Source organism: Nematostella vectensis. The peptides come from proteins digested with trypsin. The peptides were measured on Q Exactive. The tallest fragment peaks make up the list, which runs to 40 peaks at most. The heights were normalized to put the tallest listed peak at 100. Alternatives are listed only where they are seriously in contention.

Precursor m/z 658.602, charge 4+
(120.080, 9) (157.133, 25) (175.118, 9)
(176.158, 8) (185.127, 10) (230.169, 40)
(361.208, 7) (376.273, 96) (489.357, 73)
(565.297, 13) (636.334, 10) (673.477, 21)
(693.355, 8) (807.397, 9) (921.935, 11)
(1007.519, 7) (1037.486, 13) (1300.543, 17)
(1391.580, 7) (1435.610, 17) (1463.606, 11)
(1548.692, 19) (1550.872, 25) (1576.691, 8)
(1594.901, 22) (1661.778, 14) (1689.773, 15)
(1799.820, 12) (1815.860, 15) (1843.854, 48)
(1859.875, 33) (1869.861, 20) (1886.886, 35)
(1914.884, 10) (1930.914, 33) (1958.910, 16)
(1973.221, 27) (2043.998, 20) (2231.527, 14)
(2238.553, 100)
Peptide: unassigned
Measured neutral mass: 2630.379 Da